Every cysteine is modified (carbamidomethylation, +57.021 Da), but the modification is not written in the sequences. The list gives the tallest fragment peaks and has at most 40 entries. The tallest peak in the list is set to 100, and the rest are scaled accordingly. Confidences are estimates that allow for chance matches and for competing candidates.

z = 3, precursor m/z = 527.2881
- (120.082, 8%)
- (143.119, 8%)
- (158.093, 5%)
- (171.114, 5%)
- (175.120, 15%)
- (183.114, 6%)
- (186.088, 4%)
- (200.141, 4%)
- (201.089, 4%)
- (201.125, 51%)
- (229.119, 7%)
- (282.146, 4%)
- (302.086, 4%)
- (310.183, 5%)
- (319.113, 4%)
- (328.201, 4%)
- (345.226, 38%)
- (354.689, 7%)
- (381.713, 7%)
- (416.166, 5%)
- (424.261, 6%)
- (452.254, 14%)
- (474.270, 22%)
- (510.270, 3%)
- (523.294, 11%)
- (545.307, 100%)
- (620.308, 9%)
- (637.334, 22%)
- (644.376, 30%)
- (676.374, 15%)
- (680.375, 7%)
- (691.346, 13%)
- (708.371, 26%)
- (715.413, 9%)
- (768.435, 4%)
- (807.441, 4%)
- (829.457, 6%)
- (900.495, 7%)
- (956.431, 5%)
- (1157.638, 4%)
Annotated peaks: 143.119 [int(GL-CO)] | 158.093 [y1-NH3] | 171.114 [int(GL)] | 175.120 [y1] | 186.088 [int(AN)] | 201.089 [int(AE)] | 201.125 [a2] | 229.119 [b2] | 282.146 [int(PPS)] | 328.201 [y3-NH3] | 345.226 [y3] | 452.254 [int(PPSGL)] | 474.270 [y4] | 523.294 [int(PPSGLA)] | 545.307 [y5] | 644.376 [y6] | 676.374 [y14^2] | 715.413 [y7] | 829.457 [y8] | 900.495 [y9] | 1157.638 [y12]
Putative IDs:
1. N(+0.98)LPPSGLANAVAEGIR [99%]
Elemental formula: C68H114N20O23
Calculated mass: 1578.8366 Da
Backbone bonds with an ion: 10 of 15
Source protein: Hepatitis A virus cellular receptor 2 (HAVCR2, Q8TDQ0)
Location: 244-259
Precursor neutral mass: 1578.842 Da

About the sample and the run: The sample analysed here came from Homo sapiens. MS2 fragmentation method: HCD.